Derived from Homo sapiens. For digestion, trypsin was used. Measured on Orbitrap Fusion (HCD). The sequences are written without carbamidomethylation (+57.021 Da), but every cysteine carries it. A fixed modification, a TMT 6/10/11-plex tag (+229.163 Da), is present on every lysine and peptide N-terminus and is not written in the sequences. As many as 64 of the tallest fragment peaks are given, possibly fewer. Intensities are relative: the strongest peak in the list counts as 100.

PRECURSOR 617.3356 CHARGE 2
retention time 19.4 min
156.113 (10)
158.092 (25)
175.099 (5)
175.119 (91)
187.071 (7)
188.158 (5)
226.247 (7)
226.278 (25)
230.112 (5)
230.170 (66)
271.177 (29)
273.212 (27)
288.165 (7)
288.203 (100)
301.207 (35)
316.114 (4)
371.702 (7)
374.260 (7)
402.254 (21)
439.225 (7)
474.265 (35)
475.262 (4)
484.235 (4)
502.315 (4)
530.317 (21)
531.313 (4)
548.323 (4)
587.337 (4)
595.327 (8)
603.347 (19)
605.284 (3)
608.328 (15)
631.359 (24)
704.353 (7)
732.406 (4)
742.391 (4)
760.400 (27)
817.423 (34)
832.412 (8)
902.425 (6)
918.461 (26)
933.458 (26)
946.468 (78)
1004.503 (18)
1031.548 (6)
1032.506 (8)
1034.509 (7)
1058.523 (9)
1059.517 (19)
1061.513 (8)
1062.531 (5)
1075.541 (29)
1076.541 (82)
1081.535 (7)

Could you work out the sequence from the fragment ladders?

The precursor, m/z 617.3356 with charge state 2+, has neutral mass 1232.657 Da.

y series, read from the C-terminus, beginning at water plus a proton (19.018):
y1 175.119: +156.101 = R
y2 288.203: +113.084 = L/I
y 474.265: +186.062 = a gap, perhaps W, or A + D, or E + G
y 704.353: +230.088 = a gap, perhaps E + T
y 832.412: +128.059 = Q
y 933.458: +101.046 = T
The gap from the last y ion to the whole peptide (MH+) is 300.21, which corresponds to A with the terminal +229.16

b ladder, read from the N-terminal end, beginning with a proton (1.007):
b1 301.207: +300.200 = A with the terminal +229.16
b2 402.254: +101.047 = T
b3 530.317: +128.063 = Q
b4 631.359: +101.042 = T
b5 760.400: +129.041 = E
b6 817.423: +57.023 = G
b7 946.468: +129.045 = E
End of the b ladder to MH+ - H2O: 269.19 = a gap, perhaps L/I + R

Matched peptide: ATQTEGELR. Calculated mass: 1232.656 Da. The mass differences alone cannot distinguish L from I.

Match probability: 0.99
Fragment matches:
| m/z | ion |
|---|---|
| 158.09 | y(1)-NH3 |
| 175.12 | y(1) |
| 187.07 | int EG |
| 230.11 | int TQ |
| 230.17 | tag ion |
| 271.18 | y(2)-NH3 |
| 273.21 | a(1) |
| 288.20 | y(2) |
| 301.21 | b(1) |
| 316.11 | int EGE |
| 374.26 | a(2) |
| 402.25 | b(2) |
| 474.27 | y(4) |
| 502.32 | a(3) |
| 530.32 | b(3) |
| 608.33 | precursor-H2O(2+) |
| 631.36 | b(4) |
| 704.35 | y(6) |
| 732.41 | a(5) |
| 742.39 | b(5)-H2O |
| 760.40 | b(5) |
| 817.42 | b(6) |
| 832.41 | y(7) |
| 933.46 | y(8) |
| 946.47 | b(7) |